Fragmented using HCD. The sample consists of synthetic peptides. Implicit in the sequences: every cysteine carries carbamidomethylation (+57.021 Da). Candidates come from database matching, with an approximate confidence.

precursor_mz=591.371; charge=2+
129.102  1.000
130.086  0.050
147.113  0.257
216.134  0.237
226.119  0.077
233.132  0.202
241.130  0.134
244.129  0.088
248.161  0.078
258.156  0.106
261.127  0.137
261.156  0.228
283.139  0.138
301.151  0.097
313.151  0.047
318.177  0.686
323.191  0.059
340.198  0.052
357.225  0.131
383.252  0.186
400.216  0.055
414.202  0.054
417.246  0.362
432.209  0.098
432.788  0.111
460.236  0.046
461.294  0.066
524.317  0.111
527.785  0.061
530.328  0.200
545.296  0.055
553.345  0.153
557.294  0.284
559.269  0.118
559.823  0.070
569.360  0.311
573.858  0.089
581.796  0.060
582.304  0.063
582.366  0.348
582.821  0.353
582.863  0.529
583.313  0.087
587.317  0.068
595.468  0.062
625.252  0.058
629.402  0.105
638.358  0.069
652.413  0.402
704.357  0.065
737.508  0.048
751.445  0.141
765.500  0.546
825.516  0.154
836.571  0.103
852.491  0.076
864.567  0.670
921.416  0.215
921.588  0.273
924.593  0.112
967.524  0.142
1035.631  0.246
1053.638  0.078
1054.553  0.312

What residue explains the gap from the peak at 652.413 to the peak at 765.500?
The gap is 113.087, which matches leucine or isoleucine (L/I), residue mass 113.084.

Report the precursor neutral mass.
Taking the proton mass 1.00728 off the m/z and then multiplying by 2 gives 1180.727 Da.

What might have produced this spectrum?
TRVPVVLVGNK, probability 0.99

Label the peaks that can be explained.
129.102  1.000 [y1-H2O]
130.086  0.050 [y1-NH3]
147.113  0.257 [y1]
216.134  0.237 [?]
226.119  0.077 [?]
233.132  0.202 [?]
241.130  0.134 [b2-NH3]
244.129  0.088 [y2-NH3]
248.161  0.078 [?]
258.156  0.106 [b2]
261.127  0.137 [?]
261.156  0.228 [y2]
283.139  0.138 [?]
301.151  0.097 [y3-NH3]
313.151  0.047 [?]
318.177  0.686 [y3]
323.191  0.059 [?]
340.198  0.052 [b3-NH3]
357.225  0.131 [b3]
383.252  0.186 [b7++]
400.216  0.055 [y4-NH3]
414.202  0.054 [?]
417.246  0.362 [y4]
432.209  0.098 [?]
432.788  0.111 [b8++]
460.236  0.046 [?]
461.294  0.066 [b9++]
524.317  0.111 [?]
527.785  0.061 [?]
530.328  0.200 [y5]
545.296  0.055 [?]
553.345  0.153 [b5]
557.294  0.284 [?]
559.269  0.118 [?]
559.823  0.070 [?]
569.360  0.311 [?]
573.858  0.089 [?]
581.796  0.060 [?]
582.304  0.063 [?]
582.366  0.348 [precursor-H2O++]
582.821  0.353 [?]
582.863  0.529 [precursor-NH3++]
583.313  0.087 [?]
587.317  0.068 [?]
595.468  0.062 [?]
625.252  0.058 [?]
629.402  0.105 [y6]
638.358  0.069 [?]
652.413  0.402 [b6]
704.357  0.065 [?]
737.508  0.048 [a7]
751.445  0.141 [?]
765.500  0.546 [b7]
825.516  0.154 [y8]
836.571  0.103 [a8]
852.491  0.076 [?]
864.567  0.670 [b8]
921.416  0.215 [?]
921.588  0.273 [b9]
924.593  0.112 [y9]
967.524  0.142 [?]
1035.631  0.246 [b10]
1053.638  0.078 [?]
1054.553  0.312 [?]

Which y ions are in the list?
y1, y2, y3, y4, y5, y6, y8 and y9.

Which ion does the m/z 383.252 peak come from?
The signal at m/z 383.252 corresponds to b7++, namely the first 7 residues (TRVPVVL), charge 2+.

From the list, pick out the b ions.
b2, b3, b5, b6, b7, b8, b9 and b10.